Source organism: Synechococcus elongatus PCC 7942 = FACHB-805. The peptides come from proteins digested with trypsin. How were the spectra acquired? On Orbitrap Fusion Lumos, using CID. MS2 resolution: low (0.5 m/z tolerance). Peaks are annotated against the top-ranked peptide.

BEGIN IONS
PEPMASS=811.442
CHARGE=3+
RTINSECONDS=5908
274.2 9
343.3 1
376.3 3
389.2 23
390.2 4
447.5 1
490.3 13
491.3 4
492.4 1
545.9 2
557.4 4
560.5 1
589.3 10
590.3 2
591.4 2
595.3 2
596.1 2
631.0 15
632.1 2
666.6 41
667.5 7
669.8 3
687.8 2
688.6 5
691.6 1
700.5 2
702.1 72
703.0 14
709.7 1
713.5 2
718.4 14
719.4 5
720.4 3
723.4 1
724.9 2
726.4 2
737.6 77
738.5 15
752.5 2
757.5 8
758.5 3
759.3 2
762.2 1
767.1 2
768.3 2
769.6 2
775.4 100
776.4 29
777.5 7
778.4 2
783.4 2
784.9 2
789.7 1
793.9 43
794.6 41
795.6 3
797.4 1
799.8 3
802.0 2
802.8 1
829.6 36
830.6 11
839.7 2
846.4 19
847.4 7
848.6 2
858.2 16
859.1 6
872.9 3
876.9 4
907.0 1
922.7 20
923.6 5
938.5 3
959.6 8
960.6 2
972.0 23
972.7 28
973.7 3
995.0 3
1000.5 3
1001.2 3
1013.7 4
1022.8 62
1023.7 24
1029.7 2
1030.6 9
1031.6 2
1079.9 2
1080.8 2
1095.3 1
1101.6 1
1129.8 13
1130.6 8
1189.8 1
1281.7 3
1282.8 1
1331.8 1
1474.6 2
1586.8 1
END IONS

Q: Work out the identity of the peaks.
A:
ion	m/z
y2	274.2
y3	389.2
y4	490.3
y5	589.3
y6	718.4
y8	846.4
y9	959.6
y10	1030.6
y18^2+	872.9
y19^2+	938.5
y20^2+	995.0
b3	557.4
b10^2+	631.0
b11^2+	666.6
b12^2+	702.1
b13^2+	737.6
b14^2+	793.9
b16^2+	858.2
b17^2+	922.7
b18^2+	972.0
b19^2+	1022.8
b21^2+	1129.8
y7 or b5	775.4
b15^2+ or y17^2+	829.6
y3 isotope	390.2
y4 isotope	491.3
y5 isotope	590.3
y6 isotope	719.4
y8 isotope	847.4
y9 isotope	960.6
y10 isotope	1031.6

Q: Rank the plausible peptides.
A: [+229.1629]-TLLMSPAM[+15.9949]VAAAAIAGEVTDVR
ID confidence: strong, 95%

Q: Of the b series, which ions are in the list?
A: b3, b10, b11, b12, b13, b14, b16, b17, b18, b19 and b21.

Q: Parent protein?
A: 3-isopropylmalate dehydratase large subunit (leuC, Q31LZ1), residues 443 to 464.

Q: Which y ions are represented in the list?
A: y2, y3, y4, y5, y6, y8, y9, y10, y18, y19 and y20.